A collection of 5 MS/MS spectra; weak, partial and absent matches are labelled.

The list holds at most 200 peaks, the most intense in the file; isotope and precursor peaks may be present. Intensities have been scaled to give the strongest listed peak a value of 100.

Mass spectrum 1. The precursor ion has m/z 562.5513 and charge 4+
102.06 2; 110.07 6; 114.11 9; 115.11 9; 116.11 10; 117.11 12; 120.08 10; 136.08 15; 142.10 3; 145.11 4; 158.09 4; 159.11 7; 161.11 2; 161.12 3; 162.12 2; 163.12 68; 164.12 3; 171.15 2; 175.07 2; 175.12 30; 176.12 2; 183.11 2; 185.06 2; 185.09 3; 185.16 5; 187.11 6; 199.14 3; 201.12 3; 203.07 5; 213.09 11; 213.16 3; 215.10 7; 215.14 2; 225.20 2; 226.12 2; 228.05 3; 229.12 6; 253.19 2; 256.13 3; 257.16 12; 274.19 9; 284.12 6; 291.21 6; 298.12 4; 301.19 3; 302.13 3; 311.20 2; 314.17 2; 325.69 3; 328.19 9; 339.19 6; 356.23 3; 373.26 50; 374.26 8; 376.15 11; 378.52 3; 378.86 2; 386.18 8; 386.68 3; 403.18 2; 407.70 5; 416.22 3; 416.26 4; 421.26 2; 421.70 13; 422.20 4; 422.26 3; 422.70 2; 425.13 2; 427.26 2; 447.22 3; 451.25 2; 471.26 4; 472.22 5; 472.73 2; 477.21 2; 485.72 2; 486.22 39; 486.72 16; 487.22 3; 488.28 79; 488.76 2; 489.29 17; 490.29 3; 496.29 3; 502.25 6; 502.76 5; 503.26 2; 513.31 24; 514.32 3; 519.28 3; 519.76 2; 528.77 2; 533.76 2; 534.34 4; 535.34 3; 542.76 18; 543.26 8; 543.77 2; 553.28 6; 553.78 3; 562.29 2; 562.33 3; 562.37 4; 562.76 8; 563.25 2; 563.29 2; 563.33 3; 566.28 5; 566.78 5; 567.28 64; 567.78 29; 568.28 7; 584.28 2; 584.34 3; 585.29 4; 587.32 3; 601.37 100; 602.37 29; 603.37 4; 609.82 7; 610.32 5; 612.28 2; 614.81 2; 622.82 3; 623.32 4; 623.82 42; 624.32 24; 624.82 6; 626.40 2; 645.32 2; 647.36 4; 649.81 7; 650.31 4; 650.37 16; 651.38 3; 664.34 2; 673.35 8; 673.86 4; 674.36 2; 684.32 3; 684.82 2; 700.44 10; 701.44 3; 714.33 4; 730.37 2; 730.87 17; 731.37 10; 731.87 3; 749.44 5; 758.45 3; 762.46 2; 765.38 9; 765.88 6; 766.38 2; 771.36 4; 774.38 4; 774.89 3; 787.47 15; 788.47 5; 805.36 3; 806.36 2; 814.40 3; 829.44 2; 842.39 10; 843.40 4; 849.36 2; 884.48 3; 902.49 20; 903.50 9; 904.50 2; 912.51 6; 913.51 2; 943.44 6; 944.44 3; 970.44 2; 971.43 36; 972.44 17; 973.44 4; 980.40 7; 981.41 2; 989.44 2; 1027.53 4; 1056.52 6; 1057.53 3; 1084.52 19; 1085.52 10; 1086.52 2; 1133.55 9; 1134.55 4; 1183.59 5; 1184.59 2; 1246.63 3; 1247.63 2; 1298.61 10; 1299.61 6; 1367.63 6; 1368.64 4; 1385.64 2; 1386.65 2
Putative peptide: none found
Measured neutral mass: 2246.176 Da

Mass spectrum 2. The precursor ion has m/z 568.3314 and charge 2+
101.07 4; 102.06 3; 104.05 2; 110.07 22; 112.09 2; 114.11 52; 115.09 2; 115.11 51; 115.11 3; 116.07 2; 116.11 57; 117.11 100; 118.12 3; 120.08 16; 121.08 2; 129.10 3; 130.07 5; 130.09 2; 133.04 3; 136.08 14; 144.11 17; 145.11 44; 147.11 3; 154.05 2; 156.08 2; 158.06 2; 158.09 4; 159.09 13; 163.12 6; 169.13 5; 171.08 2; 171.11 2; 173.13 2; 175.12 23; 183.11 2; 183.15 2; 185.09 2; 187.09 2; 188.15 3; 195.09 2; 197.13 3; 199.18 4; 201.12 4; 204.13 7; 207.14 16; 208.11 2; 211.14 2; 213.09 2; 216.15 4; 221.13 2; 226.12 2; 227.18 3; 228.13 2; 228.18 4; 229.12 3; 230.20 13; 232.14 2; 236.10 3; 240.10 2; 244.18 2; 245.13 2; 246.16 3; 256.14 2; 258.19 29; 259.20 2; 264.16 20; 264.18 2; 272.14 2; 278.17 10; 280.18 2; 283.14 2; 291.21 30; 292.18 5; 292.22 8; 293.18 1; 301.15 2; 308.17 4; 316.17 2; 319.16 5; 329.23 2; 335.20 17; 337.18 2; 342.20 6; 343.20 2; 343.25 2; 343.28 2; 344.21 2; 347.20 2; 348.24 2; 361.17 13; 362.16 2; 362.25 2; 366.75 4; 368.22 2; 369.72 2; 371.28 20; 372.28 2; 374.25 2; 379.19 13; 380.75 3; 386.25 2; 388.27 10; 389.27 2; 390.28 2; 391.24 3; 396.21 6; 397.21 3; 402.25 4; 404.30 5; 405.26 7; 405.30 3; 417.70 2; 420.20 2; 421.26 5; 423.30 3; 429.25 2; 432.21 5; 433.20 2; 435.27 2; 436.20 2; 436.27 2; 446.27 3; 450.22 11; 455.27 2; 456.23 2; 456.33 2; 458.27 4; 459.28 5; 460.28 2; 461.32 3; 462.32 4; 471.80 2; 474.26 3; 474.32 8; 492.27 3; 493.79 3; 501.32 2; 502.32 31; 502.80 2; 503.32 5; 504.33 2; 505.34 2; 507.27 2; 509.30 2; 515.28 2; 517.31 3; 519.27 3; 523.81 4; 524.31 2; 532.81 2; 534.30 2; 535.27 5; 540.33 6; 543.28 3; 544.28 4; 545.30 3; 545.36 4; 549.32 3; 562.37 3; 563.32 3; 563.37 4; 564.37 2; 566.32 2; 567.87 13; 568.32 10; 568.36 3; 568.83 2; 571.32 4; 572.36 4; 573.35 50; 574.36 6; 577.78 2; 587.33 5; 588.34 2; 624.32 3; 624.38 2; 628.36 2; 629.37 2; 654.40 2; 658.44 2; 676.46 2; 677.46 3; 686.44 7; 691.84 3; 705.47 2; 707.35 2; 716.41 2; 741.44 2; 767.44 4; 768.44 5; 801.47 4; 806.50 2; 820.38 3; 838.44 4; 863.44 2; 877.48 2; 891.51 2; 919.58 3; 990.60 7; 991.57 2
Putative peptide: not identified
Measured neutral mass: 1134.648 Da

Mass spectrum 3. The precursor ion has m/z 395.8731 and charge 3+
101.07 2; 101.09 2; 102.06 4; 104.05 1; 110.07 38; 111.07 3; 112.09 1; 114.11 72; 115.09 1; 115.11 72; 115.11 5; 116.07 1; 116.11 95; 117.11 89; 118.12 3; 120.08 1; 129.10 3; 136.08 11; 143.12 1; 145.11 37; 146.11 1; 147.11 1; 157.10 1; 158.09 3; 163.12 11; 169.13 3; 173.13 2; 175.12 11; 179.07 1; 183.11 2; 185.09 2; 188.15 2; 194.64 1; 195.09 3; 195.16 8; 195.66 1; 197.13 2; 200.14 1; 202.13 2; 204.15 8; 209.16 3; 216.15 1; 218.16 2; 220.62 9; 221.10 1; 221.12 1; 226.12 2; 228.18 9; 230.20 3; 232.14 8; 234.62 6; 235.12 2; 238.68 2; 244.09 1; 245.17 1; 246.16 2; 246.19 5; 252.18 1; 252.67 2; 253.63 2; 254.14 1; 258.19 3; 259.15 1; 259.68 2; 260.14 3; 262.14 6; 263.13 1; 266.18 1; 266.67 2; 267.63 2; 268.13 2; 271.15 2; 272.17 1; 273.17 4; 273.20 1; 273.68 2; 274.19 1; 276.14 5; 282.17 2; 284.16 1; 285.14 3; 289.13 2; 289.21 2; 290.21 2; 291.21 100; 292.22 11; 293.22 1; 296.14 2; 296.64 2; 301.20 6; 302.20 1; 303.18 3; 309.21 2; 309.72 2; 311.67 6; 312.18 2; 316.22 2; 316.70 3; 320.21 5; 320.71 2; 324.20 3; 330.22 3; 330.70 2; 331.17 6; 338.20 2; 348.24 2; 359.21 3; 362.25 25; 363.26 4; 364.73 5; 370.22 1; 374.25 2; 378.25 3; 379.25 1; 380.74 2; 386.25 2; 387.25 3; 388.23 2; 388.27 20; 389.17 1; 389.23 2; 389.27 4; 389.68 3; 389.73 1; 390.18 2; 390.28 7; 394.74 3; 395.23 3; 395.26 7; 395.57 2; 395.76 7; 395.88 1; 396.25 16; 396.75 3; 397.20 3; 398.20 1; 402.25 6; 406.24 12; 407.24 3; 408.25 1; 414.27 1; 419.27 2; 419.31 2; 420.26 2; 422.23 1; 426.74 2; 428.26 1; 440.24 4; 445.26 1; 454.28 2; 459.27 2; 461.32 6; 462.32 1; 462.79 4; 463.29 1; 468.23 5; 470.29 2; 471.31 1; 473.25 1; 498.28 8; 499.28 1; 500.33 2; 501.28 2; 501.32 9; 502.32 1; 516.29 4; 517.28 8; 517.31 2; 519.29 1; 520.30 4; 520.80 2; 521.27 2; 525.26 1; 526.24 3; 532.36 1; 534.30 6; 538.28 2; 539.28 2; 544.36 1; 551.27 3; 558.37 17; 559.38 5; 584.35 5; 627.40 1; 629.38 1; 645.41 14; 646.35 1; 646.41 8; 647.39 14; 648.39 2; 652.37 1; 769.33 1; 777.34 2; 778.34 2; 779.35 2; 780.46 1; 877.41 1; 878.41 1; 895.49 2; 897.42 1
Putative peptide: (+144.10)-DIFPEHAGR
Match confidence: likely
Close rivals: -
Measured neutral mass: 1184.597 Da
Annotation: tag reporter (116.11); tag reporter (117.11); tag reporter (115.11); tag reporter (114.11); imm. H (110.07); y1 (175.12); y4^2 (220.62); y2 (232.14); tag reporter (115.11); y5-H2O^2 (276.14); y4 (440.24); imm. E (102.06); imm. H M+1 (111.07); b1 (260.14); tag reporter M+1 (118.12); y1-NH3 (158.09); y5-H2O (551.27); y3 (303.18); y5^2 (285.14); y4-H2O (422.23); precursor^3 (395.88); imm. R-NH3 (112.09); y4^2 M+1 (221.12); imm. F (120.08)

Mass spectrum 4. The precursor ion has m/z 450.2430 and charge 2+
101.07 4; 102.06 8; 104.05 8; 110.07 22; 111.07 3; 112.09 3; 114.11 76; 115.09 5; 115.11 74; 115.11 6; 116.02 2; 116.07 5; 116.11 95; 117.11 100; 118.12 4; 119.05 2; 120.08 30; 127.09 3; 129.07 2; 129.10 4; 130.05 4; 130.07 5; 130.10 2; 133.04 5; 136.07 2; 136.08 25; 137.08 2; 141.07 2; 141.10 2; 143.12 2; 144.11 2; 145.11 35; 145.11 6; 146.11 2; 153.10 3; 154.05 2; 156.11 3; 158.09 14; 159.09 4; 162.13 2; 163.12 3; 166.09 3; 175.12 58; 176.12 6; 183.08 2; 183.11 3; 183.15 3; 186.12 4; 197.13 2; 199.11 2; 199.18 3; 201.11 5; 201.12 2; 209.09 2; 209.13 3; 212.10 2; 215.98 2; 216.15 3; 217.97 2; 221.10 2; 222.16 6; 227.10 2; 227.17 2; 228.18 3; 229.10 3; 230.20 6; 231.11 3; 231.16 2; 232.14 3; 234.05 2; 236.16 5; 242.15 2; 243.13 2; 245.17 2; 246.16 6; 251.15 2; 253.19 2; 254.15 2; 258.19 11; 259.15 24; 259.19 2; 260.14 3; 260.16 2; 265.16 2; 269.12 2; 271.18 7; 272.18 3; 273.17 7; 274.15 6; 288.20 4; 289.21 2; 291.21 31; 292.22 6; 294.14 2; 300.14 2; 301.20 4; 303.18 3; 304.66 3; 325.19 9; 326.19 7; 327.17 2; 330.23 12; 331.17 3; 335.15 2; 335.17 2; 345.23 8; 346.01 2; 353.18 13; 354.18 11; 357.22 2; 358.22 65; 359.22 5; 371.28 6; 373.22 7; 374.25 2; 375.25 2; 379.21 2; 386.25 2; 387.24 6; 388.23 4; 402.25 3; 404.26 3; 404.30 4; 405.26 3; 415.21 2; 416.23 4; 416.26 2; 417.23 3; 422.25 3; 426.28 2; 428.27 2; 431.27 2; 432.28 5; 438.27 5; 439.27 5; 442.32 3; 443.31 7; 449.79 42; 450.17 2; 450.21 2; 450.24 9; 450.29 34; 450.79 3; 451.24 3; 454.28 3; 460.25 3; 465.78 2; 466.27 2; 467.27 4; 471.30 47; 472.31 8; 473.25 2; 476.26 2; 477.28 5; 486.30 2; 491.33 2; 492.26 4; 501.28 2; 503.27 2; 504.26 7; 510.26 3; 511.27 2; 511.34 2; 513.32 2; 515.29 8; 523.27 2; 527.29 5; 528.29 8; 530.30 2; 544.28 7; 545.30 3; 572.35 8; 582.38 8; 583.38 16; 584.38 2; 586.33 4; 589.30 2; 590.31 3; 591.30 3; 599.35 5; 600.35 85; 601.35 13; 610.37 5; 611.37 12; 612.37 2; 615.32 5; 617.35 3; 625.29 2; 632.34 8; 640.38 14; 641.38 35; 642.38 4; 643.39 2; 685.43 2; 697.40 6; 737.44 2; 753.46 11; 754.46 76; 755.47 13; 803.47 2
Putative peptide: unidentified
Measured neutral mass: 898.471 Da

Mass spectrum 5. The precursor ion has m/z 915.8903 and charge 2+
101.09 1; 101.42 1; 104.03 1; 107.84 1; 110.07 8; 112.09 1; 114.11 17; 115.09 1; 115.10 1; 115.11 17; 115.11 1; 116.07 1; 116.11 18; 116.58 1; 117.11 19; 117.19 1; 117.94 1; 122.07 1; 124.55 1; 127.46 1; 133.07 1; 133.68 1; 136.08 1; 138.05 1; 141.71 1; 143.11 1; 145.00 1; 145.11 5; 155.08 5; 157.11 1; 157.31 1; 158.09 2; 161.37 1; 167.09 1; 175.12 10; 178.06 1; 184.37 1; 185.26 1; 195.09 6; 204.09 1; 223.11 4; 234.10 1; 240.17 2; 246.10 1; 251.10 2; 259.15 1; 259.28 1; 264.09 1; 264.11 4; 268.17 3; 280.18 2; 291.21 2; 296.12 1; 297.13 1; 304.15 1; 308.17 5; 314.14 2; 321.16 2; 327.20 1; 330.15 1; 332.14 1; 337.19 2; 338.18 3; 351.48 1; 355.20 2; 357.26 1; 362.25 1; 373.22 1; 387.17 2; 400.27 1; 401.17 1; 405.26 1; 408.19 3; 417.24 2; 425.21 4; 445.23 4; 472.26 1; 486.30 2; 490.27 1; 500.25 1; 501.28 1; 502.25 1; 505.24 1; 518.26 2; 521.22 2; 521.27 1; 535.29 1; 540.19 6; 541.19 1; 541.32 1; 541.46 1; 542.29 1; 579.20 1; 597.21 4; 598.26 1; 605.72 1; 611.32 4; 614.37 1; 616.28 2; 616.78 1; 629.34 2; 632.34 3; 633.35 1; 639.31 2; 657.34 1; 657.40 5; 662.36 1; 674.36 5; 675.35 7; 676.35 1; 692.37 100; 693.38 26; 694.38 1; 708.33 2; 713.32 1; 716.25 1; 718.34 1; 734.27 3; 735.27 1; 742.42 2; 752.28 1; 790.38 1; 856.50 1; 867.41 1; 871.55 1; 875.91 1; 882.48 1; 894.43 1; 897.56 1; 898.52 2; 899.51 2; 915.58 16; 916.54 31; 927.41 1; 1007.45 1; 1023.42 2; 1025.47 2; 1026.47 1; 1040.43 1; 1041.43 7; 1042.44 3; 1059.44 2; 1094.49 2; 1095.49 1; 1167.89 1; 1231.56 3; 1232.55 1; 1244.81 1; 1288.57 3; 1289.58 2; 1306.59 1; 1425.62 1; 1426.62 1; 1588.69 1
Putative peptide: not identified
Measured neutral mass: 1829.766 Da

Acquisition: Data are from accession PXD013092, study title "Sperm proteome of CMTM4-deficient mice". Species sampled: Mus musculus. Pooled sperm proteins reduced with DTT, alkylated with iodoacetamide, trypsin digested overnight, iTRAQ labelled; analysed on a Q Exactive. Experimental condition: material: sperm; itraq mix: Cmtm4 knockout and wild type. Digested with trypsin. The mass spectrometer was Q Exactive.